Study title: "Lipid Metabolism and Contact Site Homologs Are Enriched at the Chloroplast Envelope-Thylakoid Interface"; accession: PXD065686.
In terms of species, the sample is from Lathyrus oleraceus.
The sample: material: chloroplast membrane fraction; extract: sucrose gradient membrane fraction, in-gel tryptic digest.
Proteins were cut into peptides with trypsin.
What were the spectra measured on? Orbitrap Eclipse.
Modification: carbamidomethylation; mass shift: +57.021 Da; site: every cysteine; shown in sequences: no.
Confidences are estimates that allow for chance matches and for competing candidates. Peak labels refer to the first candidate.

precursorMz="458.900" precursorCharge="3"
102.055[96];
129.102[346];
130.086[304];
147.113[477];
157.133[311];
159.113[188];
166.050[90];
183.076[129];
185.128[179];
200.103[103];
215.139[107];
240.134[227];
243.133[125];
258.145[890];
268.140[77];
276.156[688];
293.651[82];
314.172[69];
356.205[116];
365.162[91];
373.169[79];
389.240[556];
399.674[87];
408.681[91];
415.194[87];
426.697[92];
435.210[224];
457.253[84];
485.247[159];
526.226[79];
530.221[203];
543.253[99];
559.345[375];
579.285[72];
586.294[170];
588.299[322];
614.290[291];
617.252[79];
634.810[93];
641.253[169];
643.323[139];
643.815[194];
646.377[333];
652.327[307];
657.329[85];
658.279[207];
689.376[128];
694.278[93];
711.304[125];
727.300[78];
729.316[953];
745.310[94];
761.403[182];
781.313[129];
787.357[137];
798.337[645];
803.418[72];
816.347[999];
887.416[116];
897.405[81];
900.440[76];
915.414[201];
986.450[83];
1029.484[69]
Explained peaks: imm E 102.06, y1-18 129.10, y1-17 130.09, y1 147.11, int AL-28 157.13, b2-17 183.08, int AL 185.13, b2 200.10, int LE-28 215.14, int LE 243.13, y2-18 258.15, y2 276.16, int ALE 314.17, b3 356.21, b6^2 365.16, int DSVA 373.17, y3 389.24, b7-18^2 399.67, b7^2 408.68, int REE 415.19, a4 457.25, b4 485.25, int REED 530.22, int QREE 543.25, y5 559.35, a5 586.29, y10^2 588.30, b5 614.29, y11-18^2 643.32, y11-17^2 643.82, y6 646.38, y11^2 652.33, b6-18 711.30, b6 729.32, y7 761.40, b7-18 798.34, b7 816.35, a8 887.42, b8-18 897.41, b8 915.41, b9 986.45
Candidate sequences:
#1 AQREEDSVALEK - 0.99
Chemical formula: C56H95N17O23; Monoisotopic mass: 1373.6787 Da; Cleavages seen: 11 of 11; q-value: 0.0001; Protein: SLH domain-containing protein (KIW84_012805, A0A9D5BIE7); Protein's organism: Pisum sativum; Observed mass: 1373.678 Da; Order not shown by the fragments: none